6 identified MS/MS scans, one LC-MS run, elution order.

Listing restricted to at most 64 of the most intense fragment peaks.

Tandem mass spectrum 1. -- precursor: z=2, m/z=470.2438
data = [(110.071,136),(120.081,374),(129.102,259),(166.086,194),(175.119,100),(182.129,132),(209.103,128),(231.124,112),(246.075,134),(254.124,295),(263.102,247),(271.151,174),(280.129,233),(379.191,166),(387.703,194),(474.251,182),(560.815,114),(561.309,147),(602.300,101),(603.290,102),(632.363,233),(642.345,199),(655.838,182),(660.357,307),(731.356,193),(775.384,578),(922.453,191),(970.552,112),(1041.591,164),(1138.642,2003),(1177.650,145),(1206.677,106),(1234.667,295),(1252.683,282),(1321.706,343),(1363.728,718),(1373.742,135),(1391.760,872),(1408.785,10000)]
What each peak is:
mz,ion
166.086,y1+ +F
280.129,y2+ +N
603.290,y5+ +HSV
474.251,b4+
660.357,b6+ +SV
387.703,b7++ +N
263.102,y2-NH3+
642.345,b6-H2O+
632.363,a6+
110.071,imm H
120.081,imm F
Rank 1: KHAHSVNF 90%
Chemical formula: C42H62N14O11
Cleavages seen: 4 of 7
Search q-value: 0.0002
Neutral mass: 938.473 Da

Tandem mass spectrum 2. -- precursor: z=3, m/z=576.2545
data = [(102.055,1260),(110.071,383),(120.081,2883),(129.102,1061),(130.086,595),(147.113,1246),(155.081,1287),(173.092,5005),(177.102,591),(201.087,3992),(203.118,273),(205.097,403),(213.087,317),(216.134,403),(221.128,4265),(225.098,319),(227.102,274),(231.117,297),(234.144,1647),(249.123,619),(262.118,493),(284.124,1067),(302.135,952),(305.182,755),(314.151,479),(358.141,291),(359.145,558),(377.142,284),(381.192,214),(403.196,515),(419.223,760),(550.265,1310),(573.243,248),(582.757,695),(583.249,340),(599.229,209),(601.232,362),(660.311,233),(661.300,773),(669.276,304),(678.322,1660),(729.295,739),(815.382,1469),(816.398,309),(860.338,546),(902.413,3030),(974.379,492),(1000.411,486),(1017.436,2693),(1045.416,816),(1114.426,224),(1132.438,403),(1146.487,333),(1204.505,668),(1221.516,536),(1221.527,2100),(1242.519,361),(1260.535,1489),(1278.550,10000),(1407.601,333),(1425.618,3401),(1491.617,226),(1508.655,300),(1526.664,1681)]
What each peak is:
mz,ion
147.113,y1+ +K
234.144,y2+ +S
305.182,y3+ +A
419.223,y4+ +N
550.265,y5+ +M
678.322,y6+ +Q
815.382,y7+ +H
902.413,y8+ +S
1017.436,y9+ +D
582.757,y10++ +F
1221.527,y11+ +G
1278.550,y12+ +G
1425.618,y13+ +F
1526.664,y14+ +T
201.087,b2+ +AE
302.135,b3+ +T
129.102,y1-H2O+
130.086,y1-NH3+
216.134,y2-H2O+
660.311,y6-H2O+
661.300,y6-NH3+
1000.411,y9-NH3+
1146.487,y10-H2O+
1204.505,y11-NH3+
1260.535,y12-H2O+
1407.601,y13-H2O+
1508.655,y14-H2O+
284.124,b3-H2O+
173.092,a2+
177.102,int FG-CO
205.097,int FG
221.128,int TF-CO
225.098,int SH
249.123,int TF
262.118,int FGG
377.142,int GGFD
102.055,imm E
110.071,imm H
120.081,imm F
Rank 1: AETFGGFDSHQMNASK 99%
Chemical formula: C73H107N21O26S
Cleavages seen: 14 of 15
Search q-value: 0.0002
Neutral mass: 1725.742 Da

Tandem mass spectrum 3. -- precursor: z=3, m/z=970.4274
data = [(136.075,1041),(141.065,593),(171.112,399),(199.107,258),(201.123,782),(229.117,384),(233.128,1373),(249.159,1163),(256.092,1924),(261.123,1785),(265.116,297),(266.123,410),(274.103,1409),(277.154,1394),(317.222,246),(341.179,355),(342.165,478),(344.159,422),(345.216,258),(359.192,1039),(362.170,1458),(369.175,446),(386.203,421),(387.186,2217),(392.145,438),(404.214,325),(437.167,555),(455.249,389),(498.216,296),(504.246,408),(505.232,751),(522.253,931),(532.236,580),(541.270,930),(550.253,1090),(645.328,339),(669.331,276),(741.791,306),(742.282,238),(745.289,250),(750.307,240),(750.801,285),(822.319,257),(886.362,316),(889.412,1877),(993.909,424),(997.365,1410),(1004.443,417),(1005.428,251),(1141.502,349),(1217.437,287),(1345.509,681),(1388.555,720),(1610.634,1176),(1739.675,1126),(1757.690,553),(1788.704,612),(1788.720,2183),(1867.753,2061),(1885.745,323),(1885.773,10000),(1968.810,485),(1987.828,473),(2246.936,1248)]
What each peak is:
mz,ion
404.214,y3+ +QEK
541.270,y4+ +H
669.331,y5+ +Q
889.412,y7+ +GY
1004.443,y8+ +D
1141.502,y9+ +H
1388.555,y11+ +SC(cam)
1788.720,y15+
1885.773,y16+ +P
993.909,y17++ +T
2246.936,y19+ +PY
274.103,b3+ +GTD
387.186,b4+ +I
550.253,b5+ +Y
386.203,y3-H2O+
750.307,y12-H2O++
750.801,y12-NH3++
886.362,y15-NH3++
1867.753,y16-H2O+
1968.810,y17-H2O+
141.065,b2-H2O+
256.092,b3-H2O+
369.175,b4-H2O+
532.236,b5-H2O+
645.328,b6-H2O+
359.192,a4+
522.253,a5+
171.112,int TP-CO
199.107,int TP
201.123,int DI-CO
229.117,int DI
233.128,int PY-CO
249.159,int IY-CO
261.123,int PY
265.116,int YT
266.123,int QH
277.154,int IY
344.159,int PYT-H2O
362.170,int PYT
498.216,int PPSSE
136.075,imm Y
Rank 1: GTDIYLPYTPPSSESC(cam)HDGYQHQEK 99%
Chemical formula: C126H181N33O45S
Cleavages seen: 14 of 24
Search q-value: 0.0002
Neutral mass: 2908.260 Da

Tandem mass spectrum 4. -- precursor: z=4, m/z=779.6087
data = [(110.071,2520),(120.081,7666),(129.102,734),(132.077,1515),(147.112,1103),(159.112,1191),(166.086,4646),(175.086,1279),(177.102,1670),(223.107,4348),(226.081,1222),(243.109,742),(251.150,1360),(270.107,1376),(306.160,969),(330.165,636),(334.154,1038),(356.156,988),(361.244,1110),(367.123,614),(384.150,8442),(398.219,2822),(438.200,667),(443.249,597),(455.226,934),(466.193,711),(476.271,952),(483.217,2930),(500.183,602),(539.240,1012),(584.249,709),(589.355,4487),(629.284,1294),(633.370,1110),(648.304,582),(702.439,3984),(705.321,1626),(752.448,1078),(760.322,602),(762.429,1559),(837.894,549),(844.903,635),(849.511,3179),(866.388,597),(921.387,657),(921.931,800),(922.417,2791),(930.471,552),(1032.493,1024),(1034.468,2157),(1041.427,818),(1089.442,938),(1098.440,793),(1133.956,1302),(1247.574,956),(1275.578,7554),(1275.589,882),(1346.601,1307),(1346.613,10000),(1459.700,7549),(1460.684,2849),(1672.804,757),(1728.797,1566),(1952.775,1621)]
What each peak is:
mz,ion
147.112,y1+ +K
361.244,y3+ +TL
476.271,y4+ +D
589.355,y5+ +L
702.439,y6+ +I
849.511,y7+ +F
1672.804,y14+
243.109,b2+ +NQ
500.183,b9++
1952.775,b17+
1041.427,b18++ +E
1098.440,b19++ +N
1133.956,b20++ +A
129.102,y1-H2O+
226.081,b2-NH3+
1089.442,b19-H2O++
330.165,int LDT
443.249,int ILDT
110.071,imm H
120.081,imm F
Rank 1: NQC(cam)TDHGADMISIHNEEENAFILDTLK 90%
Chemical formula: C130H203N37O48S2
Cleavages seen: 12 of 26
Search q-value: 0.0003
Neutral mass: 3114.406 Da

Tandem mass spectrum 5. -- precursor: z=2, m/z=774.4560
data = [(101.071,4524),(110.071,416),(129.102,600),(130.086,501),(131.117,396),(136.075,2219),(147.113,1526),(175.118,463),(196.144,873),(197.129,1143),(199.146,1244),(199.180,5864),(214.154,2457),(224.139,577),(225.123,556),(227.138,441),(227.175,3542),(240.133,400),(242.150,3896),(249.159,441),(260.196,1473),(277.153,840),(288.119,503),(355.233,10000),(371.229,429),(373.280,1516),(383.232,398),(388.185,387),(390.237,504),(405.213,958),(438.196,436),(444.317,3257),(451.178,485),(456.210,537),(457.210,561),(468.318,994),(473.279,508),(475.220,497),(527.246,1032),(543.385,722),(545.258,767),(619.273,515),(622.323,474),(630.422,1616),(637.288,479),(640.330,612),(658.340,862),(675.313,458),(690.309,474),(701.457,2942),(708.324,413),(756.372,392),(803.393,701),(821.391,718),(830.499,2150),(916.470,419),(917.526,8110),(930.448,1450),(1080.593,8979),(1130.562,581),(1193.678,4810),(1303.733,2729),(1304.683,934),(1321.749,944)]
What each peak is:
mz,ion
147.113,y1+ +K
260.196,y2+ +L
373.280,y3+ +L
444.317,y4+ +A
543.385,y5+ +V
630.422,y6+ +S
701.457,y7+ +A
830.499,y8+ +E
917.526,y9+ +S
1080.593,y10+ +Y
1193.678,y11+ +L
227.175,b2+ +LL
355.233,b3+ +Q
468.318,b4+ +L
129.102,y1-H2O+
130.086,y1-NH3+
1303.733,y12-H2O+
199.180,a2+
214.154,int LQ-CO
242.150,int LQ
249.159,int LY-CO
277.153,int LY
288.119,int SEA
371.229,int SVAL
405.213,int QLY
101.071,imm Q
136.075,imm Y
Rank 1: LLQLYSEASVALLK 99%
Chemical formula: C72H122N16O21
Cleavages seen: 12 of 13
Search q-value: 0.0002
Neutral mass: 1546.897 Da

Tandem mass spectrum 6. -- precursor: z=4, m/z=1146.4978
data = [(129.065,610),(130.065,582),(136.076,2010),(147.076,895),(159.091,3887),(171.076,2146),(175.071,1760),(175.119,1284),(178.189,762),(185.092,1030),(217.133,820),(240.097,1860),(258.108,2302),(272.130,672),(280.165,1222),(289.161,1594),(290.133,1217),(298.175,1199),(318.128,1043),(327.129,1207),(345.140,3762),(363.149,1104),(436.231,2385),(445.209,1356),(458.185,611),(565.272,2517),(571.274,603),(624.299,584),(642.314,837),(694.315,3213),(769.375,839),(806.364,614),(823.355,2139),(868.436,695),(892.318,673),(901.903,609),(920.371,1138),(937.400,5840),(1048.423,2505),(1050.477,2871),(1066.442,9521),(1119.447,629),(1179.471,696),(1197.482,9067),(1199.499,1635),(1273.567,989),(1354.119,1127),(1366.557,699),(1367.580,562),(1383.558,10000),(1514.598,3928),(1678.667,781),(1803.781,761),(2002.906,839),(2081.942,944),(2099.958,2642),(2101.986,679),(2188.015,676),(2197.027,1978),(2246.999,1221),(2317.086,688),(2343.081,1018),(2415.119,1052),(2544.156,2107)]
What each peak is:
mz,ion
175.119,y1+ +R
289.161,y2+ +N
436.231,y3+ +F
565.272,y4+ +E
694.315,y5+ +E
823.355,y6+ +E
937.400,y7+ +N
1066.442,y8+ +E
1197.482,y9+ +M
1383.558,y10+ +W
1514.598,y11+ +M
175.071,b2+ +SS
363.149,b4+ +TS
920.371,y7-NH3+
1048.423,y8-H2O+
1179.471,y9-H2O+
258.108,b3-H2O+
345.140,b4-H2O+
642.314,b7-H2O+
147.076,a2+
185.092,int SP
280.165,int PSI-H2O
290.133,int MW-CO
298.175,int PSI
318.128,int MW
327.129,int DNP
445.209,int PFAE
458.185,int NEDV
136.076,imm Y
159.091,imm W
Rank 1: SSTSPSIINEDVIINGHSHEDDNPFAEYMWMENEEEFNR 90%
Chemical formula: C196H284N52O72S2
Cleavages seen: 13 of 38
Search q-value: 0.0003
Neutral mass: 4581.962 Da

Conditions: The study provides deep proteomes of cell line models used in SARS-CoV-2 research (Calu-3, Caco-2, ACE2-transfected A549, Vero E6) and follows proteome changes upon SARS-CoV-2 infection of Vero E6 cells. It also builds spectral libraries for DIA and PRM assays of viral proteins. Experimental condition: material: cells. Peptides were produced with trypsin as the protease. Instrument used: Orbitrap Fusion Lumos.